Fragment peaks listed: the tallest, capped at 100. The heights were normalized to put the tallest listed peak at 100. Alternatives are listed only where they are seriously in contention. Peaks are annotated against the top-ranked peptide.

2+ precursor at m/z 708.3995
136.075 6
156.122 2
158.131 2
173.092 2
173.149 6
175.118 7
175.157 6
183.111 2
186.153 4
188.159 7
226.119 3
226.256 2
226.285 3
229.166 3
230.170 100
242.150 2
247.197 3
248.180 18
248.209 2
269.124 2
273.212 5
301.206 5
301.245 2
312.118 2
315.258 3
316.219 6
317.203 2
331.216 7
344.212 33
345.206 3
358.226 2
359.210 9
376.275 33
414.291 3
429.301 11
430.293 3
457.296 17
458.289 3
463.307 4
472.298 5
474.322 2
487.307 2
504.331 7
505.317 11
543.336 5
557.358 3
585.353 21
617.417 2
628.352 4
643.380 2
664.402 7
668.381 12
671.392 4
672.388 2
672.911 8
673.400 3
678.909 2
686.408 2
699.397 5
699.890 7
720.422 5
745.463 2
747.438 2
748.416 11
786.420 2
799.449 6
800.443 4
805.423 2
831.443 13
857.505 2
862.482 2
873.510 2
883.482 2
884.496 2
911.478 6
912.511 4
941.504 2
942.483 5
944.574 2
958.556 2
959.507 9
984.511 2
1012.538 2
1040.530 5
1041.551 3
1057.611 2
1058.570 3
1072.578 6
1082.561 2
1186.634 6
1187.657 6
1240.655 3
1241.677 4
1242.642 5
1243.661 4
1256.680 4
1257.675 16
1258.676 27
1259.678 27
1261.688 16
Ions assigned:
376.275 y1 +K(tmt)
505.317 y2 +E
668.381 y3 +Y
831.443 y4 +Y
959.507 y5 +Q
1072.578 y6 +I
344.212 b1 +(tmt)-N
457.296 b2 +I
585.353 b3 +Q
748.416 b4 +Y
911.478 b5 +Y
1040.530 b6 +E
487.307 y2-18
942.483 y5-17
316.219 a1
429.301 a2
557.358 a3
720.422 a4
883.482 a5
699.397 p-18^2
699.890 p-17^2
136.075 Imm-Y
230.170 cleaved tag
Candidate: (tmt)-NIQYYEK(tmt)
Certainty: 99%
PTMs: a TMT 6/10/11-plex tag on the N-terminus and a TMT 6/10/11-plex tag on K7
Molecular formula: C60[13C]8H104N12[15N]2O18
Calculated mass: 1414.7862 Da
Explained intensity: 48%
Cleavages seen: 6 of 6

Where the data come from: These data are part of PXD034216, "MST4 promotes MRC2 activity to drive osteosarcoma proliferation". The sample originates from Homo sapiens. Conditions of this sample: strain: SaOS-2; material: osteosarcoma cells; tmt mix: MST4 overexpression and empty vector control, three replicates each. Enzyme used for proteolysis: trypsin. MS instrument: Orbitrap Fusion | fragmentation: HCD.